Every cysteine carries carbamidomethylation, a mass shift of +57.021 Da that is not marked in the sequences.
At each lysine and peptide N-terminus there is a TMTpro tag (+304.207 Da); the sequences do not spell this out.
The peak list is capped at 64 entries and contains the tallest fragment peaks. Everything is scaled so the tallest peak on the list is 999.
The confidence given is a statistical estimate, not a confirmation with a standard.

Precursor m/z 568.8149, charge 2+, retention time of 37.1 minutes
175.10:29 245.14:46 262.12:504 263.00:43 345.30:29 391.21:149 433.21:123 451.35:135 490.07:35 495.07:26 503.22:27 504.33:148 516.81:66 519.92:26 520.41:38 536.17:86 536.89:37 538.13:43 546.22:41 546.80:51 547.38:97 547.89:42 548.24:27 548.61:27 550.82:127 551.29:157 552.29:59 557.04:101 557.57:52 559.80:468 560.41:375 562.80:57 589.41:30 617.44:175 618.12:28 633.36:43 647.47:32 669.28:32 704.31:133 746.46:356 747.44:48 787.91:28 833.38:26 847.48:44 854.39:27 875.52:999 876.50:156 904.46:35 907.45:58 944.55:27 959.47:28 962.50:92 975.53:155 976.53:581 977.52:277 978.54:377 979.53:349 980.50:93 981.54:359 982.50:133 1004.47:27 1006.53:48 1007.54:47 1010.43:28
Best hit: QAIEESR
Chance of being right: 98%
Formula: C41[13C]7H82N12[15N]2O17
Calculated monoisotopic mass: 1135.6158 Da
Share of listed intensity explained: 44%
Backbone bonds with an ion: 6 of 6
Neutral mass: 1135.615 Da
Fragment ions: [(175.10, "y1"), (262.12, "y2"), (391.21, "y3"), (633.36, "y5"), (704.31, "y6"), (433.21, "b1"), (504.33, "b2"), (617.44, "b3"), (746.46, "b4"), (875.52, "b5"), (962.50, "b6"), (245.14, "y2-NH3"), (503.22, "y4-NH3"), (944.55, "b6-H2O"), (589.41, "a3"), (847.48, "a5"), (559.80, "p-H2O++"), (747.44, "b4 isotope"), (876.50, "b5 isotope")]

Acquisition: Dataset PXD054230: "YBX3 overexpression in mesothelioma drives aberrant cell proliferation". The sample comes from Homo sapiens. The study examines changes in RNA-binding proteins in malignant pleural mesothelioma using orthogonal organic phase separation (OOPS). Interfaces (RNA-bound proteins) and inputs (total proteome) of three patient-derived mesothelioma cell lines and healthy primary control cells grown under standard conditions were TMT-multiplexed and analysed, with each deposited result covering all cell lines. Proteins were subjected to digestion with trypsin. The spectra come from Orbitrap Fusion Lumos, and fragmentation was by CID. Expect fragment mass errors of up to 0.5 m/z.